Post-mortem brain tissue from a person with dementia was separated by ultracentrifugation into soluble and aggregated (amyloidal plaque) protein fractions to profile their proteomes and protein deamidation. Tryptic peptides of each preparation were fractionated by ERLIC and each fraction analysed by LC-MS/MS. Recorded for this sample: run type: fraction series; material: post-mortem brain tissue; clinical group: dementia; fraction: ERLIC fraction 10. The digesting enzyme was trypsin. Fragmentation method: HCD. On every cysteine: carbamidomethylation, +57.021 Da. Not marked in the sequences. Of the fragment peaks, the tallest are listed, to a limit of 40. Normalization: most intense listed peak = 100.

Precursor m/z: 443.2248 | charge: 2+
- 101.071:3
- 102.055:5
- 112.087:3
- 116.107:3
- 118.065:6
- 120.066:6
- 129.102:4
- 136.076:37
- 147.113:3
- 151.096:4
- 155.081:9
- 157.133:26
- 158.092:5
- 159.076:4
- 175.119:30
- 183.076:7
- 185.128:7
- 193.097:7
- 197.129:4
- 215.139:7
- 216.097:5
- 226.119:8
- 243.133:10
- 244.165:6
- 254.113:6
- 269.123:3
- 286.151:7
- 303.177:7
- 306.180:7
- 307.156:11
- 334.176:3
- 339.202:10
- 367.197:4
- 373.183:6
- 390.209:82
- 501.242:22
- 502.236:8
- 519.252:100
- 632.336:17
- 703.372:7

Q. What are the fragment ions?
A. imm Q 101.071; imm E 102.055; imm R-17 112.087; a2 155.081; internal AL-28 157.133; y1-17 158.092; y1 175.119; b2 183.076; internal AL 185.128; internal LE-28 215.139; internal SQ 216.097; a3 226.119; internal LE 243.133; b3 254.113; y2-17 286.151; y2 303.177; a4 339.202; b4 367.197; y3-17 373.183; y3 390.209; y4-18 501.242; y4 519.252; y5 632.336; y6 703.372

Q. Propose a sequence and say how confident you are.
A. (-17.03)-QAALESQR (prob. 0.99)